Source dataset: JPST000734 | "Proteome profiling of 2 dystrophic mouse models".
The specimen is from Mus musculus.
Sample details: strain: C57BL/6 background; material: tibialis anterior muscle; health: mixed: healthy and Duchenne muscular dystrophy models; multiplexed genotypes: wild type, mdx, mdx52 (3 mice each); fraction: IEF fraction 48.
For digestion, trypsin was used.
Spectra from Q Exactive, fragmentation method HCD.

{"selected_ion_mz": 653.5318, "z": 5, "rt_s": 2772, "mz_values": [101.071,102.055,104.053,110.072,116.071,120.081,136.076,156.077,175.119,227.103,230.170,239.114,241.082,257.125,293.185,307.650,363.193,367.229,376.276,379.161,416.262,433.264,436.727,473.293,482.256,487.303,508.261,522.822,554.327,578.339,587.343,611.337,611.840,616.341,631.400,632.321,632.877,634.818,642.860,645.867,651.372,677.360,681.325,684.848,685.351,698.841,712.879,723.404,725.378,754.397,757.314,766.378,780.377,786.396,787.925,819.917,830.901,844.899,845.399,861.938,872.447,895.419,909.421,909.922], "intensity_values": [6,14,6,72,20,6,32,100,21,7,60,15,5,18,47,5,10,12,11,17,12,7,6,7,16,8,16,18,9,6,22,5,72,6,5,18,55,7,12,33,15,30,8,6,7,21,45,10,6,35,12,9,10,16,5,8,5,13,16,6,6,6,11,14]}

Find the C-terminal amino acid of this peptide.
That is arginine (R).

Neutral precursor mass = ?
The value is 3262.623 Da, the product of (m/z − 1.00728) and 5.

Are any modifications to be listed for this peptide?
Yes, specifically a TMT 6/10/11-plex tag on the N-terminus, carbamidomethylation on C3 and a TMT 6/10/11-plex tag on K17.

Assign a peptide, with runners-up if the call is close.
[+229.1629]-HDC[+57.0215]DLLREQYEEEQESK[+229.1629]AELQR (strong, 90%)

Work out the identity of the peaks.
175.119 = y1; 416.262 = y3; 616.341 = y5; 487.303 = y6^2; 367.229 = b1; 482.256 = b2; 757.314 = b4; 379.161 = b4^2; 634.818 = b8^2; 698.841 = b9^2; 780.377 = b10^2; 844.899 = b11^2; 909.421 = b12^2; 101.071 = imm(Q); 102.055 = imm(E); 110.072 = imm(H); 136.076 = imm(Y); 230.170 = intact tag; 845.399 = b11^2+i; 909.922 = b12^2+i

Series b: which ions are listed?
b1, b2, b4, b8, b9, b10, b11 and b12.

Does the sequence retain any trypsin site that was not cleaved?
Yes; the enzyme missed 2, after R7 and K17.

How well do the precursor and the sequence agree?
The error is +9.1 ppm relative to the theoretical m/z of 653.5259.